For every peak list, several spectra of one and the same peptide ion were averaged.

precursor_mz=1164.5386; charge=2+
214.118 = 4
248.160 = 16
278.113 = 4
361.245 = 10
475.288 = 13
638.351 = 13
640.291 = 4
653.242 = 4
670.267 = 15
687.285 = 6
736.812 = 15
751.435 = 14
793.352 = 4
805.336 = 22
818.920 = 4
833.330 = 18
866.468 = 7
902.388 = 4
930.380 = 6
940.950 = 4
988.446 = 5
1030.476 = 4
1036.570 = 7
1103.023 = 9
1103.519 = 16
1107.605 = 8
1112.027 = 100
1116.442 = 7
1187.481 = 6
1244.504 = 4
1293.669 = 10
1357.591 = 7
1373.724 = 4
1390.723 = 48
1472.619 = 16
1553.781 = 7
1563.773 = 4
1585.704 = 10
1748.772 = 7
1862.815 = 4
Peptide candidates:
#1 VNEDEM(cam)YPGEAGIDIYNLTK, probability 75%
#2 VNEDE(cam)MYPGEAGIDIYNLTK, probability 5%
#3 VNE(cam)DEMYPGEAGIDIYNLTK, probability 5%
#4 VNED(cam)EMYPGEAGIDIYNLTK, probability 5%
Localization is not certain.
Peaks accounted for for the first candidate: 248.16 -> y_2; 361.25 -> y_3; 475.29 -> y_4; 638.35 -> y_5; 751.44 -> y_6; 866.47 -> y_7; 1036.57 -> y_9; 1107.61 -> y_10; 1293.67 -> y_12; 1390.72 -> y_13; 1553.78 -> y_14; 214.12 -> b_2

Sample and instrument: Sample source (organism): Escherichia coli. Fragmented using HCD.